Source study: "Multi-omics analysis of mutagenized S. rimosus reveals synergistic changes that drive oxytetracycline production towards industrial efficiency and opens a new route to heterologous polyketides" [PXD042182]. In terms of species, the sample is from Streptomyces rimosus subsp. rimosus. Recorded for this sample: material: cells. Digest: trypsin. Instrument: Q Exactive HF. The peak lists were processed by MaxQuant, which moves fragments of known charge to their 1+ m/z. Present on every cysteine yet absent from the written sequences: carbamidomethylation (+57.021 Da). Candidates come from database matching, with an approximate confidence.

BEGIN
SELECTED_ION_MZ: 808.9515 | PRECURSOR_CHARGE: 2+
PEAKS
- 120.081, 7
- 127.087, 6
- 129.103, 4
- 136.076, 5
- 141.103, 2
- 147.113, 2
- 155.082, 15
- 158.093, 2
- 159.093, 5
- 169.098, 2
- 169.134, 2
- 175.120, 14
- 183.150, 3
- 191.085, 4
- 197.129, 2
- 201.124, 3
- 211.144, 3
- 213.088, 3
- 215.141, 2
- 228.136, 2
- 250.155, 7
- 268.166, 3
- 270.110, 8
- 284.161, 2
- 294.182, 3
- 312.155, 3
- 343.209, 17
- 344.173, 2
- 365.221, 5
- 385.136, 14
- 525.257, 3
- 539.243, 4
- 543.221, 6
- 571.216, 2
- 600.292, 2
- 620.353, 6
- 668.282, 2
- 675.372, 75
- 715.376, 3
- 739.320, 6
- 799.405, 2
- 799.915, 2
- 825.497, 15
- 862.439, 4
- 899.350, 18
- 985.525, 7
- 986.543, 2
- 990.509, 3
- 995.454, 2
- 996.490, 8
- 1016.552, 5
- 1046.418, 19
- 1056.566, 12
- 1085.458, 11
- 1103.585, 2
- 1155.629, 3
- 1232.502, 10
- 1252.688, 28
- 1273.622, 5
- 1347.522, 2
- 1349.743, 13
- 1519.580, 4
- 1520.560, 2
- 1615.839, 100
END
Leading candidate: GPLPPVACPLGAAALGR - near certain
Formula: C72H121N21O19S | Precursor error: +1.0 ppm | Intensity explained: 39% | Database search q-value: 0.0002 | Protein match: Molybdopterin molybdenumtransferase (moeA, A0ABY3Z297) | Location: 254-270 | Order not fixed by the main ion series: G1-P2, P9-G16
Identified fragments:
675.372  y14^2+
1252.688  y13
155.082  b2
825.497  y9
175.120  y1
1349.743  y14
1056.566  y11
985.525  y10
250.155  b3-H2O
127.087  a2
365.221  b4
294.182  PPV internal
268.166  b3
1155.629  y12
158.093  y1-NH3